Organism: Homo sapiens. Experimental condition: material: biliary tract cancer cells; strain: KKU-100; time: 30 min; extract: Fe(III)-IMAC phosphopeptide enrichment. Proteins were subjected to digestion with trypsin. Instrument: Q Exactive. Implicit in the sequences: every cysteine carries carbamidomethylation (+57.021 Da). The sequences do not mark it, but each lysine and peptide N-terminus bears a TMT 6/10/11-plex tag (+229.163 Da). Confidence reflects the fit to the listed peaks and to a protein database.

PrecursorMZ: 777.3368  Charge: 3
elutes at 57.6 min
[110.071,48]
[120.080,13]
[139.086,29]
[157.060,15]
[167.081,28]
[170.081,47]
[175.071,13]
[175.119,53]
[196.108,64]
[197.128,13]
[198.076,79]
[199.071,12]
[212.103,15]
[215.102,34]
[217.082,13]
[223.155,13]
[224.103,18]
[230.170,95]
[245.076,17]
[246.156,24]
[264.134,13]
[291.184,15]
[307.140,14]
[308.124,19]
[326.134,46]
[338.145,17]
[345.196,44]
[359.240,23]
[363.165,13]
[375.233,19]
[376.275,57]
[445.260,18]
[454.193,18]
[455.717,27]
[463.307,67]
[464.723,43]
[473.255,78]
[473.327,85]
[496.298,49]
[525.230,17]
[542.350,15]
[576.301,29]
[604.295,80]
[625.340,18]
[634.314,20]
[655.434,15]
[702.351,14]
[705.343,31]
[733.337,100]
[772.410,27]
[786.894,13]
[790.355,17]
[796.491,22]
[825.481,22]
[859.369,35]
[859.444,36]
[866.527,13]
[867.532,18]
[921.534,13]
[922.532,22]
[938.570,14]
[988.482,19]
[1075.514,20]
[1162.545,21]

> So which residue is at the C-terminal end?
R, arginine.

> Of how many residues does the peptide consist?
The peptide is 18 residues long.

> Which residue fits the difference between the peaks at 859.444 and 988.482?
They sit 129.038 apart, and that matches glutamate (E) (residue mass 129.043).

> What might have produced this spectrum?
- DQMEGS[Phospho]PNSSESFEHIAR, 98%

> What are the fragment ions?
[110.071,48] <immonium H>
[120.080,13] <immonium F>
[139.086,29] <none>
[157.060,15] <none>
[167.081,28] <none>
[170.081,47] <none>
[175.071,13] <none>
[175.119,53] <y1>
[196.108,64] <none>
[197.128,13] <none>
[198.076,79] <none>
[199.071,12] <none>
[212.103,15] <none>
[215.102,34] <none>
[217.082,13] <none>
[223.155,13] <none>
[224.103,18] <none>
[230.170,95] <cleaved tag>
[245.076,17] <none>
[246.156,24] <y2>
[264.134,13] <none>
[291.184,15] <none>
[307.140,14] <none>
[308.124,19] <none>
[326.134,46] <none>
[338.145,17] <none>
[345.196,44] <b1>
[359.240,23] <y3>
[363.165,13] <none>
[375.233,19] <none>
[376.275,57] <none>
[445.260,18] <a2>
[454.193,18] <none>
[455.717,27] <none>
[463.307,67] <none>
[464.723,43] <none>
[473.255,78] <b2>
[473.327,85] <none>
[496.298,49] <y4>
[525.230,17] <none>
[542.350,15] <none>
[576.301,29] <a3>
[604.295,80] <b3>
[625.340,18] <y5>
[634.314,20] <none>
[655.434,15] <none>
[702.351,14] <none>
[705.343,31] <a4>
[733.337,100] <b4>
[772.410,27] <y6>
[786.894,13] <none>
[790.355,17] <b5>
[796.491,22] <none>
[825.481,22] <none>
[859.369,35] <none>
[859.444,36] <y7>
[866.527,13] <none>
[867.532,18] <none>
[921.534,13] <none>
[922.532,22] <none>
[938.570,14] <none>
[988.482,19] <y8>
[1075.514,20] <y9>
[1162.545,21] <y10>

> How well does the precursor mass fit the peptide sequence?
Error in ppm: 0.0 (calculated m/z 777.3368).

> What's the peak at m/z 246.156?
The m/z 246.156 peak is y2, meaning the last 2 residues (AR), charge 1+.